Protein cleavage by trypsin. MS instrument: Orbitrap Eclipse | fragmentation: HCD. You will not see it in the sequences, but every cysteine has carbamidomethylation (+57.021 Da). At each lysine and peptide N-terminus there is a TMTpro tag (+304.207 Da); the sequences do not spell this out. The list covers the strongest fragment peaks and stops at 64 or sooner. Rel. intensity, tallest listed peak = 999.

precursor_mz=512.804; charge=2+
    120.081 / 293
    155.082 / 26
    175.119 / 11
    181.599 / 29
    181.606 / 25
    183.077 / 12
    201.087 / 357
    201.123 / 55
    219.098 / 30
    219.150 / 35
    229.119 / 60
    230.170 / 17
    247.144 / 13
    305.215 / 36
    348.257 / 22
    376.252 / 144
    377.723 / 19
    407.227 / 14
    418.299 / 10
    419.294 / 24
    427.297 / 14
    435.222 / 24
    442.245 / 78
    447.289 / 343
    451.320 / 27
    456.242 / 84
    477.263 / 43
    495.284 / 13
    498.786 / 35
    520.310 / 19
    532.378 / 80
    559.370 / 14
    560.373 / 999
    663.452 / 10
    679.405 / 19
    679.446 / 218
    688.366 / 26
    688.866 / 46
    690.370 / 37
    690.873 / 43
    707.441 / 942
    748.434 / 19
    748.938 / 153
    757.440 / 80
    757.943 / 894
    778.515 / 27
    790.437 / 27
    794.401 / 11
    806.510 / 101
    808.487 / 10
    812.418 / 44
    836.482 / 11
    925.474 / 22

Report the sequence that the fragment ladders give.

Precursor m/z 512.804, charge 2+, neutral mass 1023.593 Da.

Starting from a proton (1.007), the b series reads from the N-terminus:
b1 376.252: +375.245 = A with the terminal +304.21
b2 447.289: +71.037 = A
b3 560.373: +113.084 = L/I
b4 707.441: +147.068 = F
b5 806.510: +99.069 = V
Taking water and the last b ion from MH+ leaves 200.08 = possibly A + E (order not shown)

Result: AALFV[200.08 Da], incomplete where a mass is shown. L = Leu or Ile.

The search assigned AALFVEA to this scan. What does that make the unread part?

200.08 = EA (calculated 200.080)
Whole peptide: calculated 1023.593 Da, measured 1023.593.

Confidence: fairly high, 90%
Ions assigned: 120.081 [Imm-F], 201.087 [y2-H2O], 201.123 [VE-CO internal], 219.098 [y2], 219.150 [FV-CO internal], 229.119 [VE internal], 247.144 [FV internal], 305.215 [whole tag], 348.257 [a1], 376.252 [b1], 419.294 [a2], 447.289 [b2], 532.378 [a3], 560.373 [b3], 679.446 [a4], 707.441 [b4], 778.515 [a5], 806.510 [b5]